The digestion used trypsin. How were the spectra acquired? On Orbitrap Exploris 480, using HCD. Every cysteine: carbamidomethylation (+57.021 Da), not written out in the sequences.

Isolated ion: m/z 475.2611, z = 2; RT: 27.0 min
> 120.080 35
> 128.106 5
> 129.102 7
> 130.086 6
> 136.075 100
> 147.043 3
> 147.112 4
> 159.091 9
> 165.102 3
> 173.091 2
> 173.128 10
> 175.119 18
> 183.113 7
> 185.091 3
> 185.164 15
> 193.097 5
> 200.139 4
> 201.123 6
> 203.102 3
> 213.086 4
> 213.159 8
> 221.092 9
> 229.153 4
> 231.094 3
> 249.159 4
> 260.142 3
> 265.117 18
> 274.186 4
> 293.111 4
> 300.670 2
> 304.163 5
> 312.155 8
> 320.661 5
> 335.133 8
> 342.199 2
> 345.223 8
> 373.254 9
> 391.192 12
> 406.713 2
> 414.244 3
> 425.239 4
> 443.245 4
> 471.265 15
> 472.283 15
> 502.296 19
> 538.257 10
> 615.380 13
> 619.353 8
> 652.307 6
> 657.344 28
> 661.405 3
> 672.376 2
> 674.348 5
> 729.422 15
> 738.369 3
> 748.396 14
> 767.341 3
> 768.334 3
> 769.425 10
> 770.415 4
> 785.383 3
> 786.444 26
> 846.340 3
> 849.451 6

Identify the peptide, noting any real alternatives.
1) YGNLEVVR | 0.90

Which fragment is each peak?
{"imm. Y": 136.075, "y1": 175.119, "a2": 193.097, "b2": 221.092, "y2": 274.186, "b3": 335.133, "int(LEV)": 342.199, "y3": 373.254, "y4": 502.296, "y5": 615.380, "y6": 729.422, "y7": 786.444}

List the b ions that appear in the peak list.
b2 and b3.